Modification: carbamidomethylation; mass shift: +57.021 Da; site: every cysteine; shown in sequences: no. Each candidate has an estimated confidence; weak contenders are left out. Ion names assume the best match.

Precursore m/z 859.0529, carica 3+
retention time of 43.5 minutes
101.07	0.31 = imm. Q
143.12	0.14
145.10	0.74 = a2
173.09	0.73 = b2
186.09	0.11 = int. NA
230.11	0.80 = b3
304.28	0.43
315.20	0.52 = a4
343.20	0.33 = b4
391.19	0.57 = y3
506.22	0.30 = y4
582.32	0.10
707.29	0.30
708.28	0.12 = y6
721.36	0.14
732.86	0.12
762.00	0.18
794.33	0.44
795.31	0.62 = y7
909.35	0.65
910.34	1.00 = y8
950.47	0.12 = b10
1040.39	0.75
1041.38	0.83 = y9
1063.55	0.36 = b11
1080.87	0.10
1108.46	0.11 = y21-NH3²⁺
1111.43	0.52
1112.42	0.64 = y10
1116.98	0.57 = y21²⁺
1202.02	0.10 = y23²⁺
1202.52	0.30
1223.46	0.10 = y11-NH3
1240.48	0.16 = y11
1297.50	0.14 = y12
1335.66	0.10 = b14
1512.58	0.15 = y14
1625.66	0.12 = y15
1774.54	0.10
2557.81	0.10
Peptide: TAGINADGHLINTGQAMDSSDN(deam)SER
Reliability: confident
Calculated monoisotopic mass: 2574.1252 Da
Explained intensity: 69%
Measured neutral mass: 2574.137 Da

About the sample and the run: Organism(s): Homo sapiens. The sample: strain: U2OS; material: cells; extract: SUMO-modified peptides enriched; method: Q Exactive HF, fractionated; fraction: fraction 1. The fragments were produced by HCD.